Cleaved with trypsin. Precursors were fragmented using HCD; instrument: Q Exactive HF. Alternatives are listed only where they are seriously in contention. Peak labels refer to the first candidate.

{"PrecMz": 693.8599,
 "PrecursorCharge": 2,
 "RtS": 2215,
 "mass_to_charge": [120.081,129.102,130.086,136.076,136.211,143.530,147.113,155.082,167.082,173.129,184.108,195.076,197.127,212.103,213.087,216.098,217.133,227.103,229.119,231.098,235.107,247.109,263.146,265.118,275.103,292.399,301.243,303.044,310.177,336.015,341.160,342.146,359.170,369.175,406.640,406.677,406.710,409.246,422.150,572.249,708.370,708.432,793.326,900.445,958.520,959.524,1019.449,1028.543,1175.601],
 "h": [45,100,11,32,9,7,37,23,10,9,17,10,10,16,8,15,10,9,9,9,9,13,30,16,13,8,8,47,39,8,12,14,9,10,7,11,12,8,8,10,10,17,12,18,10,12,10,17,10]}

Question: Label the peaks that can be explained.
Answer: {"120.081": "imm. F", "129.102": "y1-H2O", "130.086": "y1-NH3", "136.076": "imm. Y", "147.113": "y1", "184.108": "a2", "195.076": "b2-NH3", "212.103": "b2", "310.177": "y2", "341.160": "b3-H2O", "342.146": "b3-NH3", "359.170": "b3", "409.246": "y3", "900.445": "y7", "1028.543": "y8", "1175.601": "y9"}

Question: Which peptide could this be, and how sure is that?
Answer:
  NPFKEQSFVYK, probability 99%

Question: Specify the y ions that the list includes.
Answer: y1, y2, y3, y7, y8 and y9.